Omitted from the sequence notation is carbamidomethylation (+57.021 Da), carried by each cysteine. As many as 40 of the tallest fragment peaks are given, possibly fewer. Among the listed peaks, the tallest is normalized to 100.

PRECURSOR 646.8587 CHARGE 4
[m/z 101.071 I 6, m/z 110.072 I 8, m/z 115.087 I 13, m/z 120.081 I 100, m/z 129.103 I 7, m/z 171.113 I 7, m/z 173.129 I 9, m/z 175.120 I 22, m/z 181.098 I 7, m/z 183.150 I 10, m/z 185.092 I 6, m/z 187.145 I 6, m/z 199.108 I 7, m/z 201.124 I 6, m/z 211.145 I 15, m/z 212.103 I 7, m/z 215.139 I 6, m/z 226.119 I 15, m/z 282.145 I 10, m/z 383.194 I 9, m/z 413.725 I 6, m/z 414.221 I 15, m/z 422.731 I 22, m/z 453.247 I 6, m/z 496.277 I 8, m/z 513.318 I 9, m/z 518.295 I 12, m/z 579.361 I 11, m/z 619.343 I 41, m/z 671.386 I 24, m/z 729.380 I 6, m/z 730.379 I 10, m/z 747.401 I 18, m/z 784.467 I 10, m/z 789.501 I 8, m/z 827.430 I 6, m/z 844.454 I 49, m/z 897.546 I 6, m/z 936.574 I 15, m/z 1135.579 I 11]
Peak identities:
m/z 175.120: y1 +R
m/z 518.295: y4 +SE[+14.0157]I
m/z 619.343: y5 +T
m/z 747.401: y6 +Q
m/z 844.454: y7 +P
m/z 422.731: y7²⁺
m/z 1135.579: y10 +GSF
m/z 579.361: b5
m/z 789.501: b7 +PL
m/z 936.574: b8 +F
m/z 730.379: y6-NH3
m/z 827.430: y7-NH3
m/z 413.725: y7-H2O²⁺
m/z 414.221: y7-NH3²⁺
m/z 171.113: internal IG
m/z 173.129: internal LS-CO
m/z 181.098: internal PT-H2O
m/z 183.150: internal LP-CO
m/z 187.145: internal TI-CO
m/z 199.108: internal PT
m/z 201.124: internal LS
m/z 211.145: internal LP
m/z 215.139: internal TI
m/z 226.119: internal PQ
m/z 101.071: imm. Q
m/z 110.072: imm. H
m/z 120.081: imm. F
Best match: KHLSLPLFPTTTIGSFPQTSE[+14.0157]IR
Confidence: 40%

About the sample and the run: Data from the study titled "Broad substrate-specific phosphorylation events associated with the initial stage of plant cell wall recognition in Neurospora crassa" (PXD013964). The sample was prepared from Neurospora crassa. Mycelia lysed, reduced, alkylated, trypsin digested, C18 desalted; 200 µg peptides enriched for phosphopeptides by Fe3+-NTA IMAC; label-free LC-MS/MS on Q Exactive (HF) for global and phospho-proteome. Experimental condition: strain: FGSC 2489; genotype: wild type; medium: Vogel's salts, pre-grown on 2% sucrose; treatment: cellobiose; dose: 0.5%; time: 2 minute. The protein sample was treated with trypsin for digestion.